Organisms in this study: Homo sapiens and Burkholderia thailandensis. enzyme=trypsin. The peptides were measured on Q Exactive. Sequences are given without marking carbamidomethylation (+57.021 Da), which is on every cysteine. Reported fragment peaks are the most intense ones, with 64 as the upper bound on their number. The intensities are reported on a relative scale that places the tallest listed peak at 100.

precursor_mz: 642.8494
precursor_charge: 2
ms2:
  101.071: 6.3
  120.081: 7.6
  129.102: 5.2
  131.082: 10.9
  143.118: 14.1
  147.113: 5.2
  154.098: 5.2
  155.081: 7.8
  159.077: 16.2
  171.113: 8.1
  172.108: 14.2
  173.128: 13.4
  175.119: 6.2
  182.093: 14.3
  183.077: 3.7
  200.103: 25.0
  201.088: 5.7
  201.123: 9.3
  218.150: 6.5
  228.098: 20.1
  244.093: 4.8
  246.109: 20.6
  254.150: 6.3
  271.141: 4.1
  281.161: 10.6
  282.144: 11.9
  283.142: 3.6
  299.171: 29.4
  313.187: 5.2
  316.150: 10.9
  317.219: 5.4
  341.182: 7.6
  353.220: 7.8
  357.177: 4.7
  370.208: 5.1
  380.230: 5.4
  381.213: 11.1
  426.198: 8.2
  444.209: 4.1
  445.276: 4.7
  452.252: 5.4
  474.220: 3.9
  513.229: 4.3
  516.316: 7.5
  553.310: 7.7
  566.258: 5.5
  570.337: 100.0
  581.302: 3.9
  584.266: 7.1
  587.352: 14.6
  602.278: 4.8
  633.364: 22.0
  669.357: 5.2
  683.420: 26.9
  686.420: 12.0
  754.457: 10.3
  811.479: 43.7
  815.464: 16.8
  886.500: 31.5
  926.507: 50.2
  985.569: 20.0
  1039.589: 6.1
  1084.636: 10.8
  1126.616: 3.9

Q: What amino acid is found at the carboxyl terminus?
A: It is arginine (R).

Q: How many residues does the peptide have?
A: Residues: 13.

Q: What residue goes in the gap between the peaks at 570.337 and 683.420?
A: Difference 113.083, in line with leucine or isoleucine (L/I) (residue mass 113.084).

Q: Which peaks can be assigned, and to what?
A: 570.337 y5, 926.507 y9, 811.479 y8, 299.171 internal ANL, 683.420 y6, 246.109 b3, 228.098 b3-H2O, 159.077 b2, 173.128 internal SL-CO, 316.150 internal SLD, 131.082 a2, 754.457 y7, 201.123 internal SL, 353.220 internal AIPA, 553.310 y5-NH3, 341.182 b4-H2O, 584.266 b7-H2O, 175.119 y1, 1039.589 y10, 244.093 internal DGA, 602.278 b7, 357.177 internal LDGA, 513.229 b6-H2O, 474.220 b5, 1126.616 y11, 283.142 internal PAN

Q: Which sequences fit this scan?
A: SASLDGAIPANLR
P(correct): 99%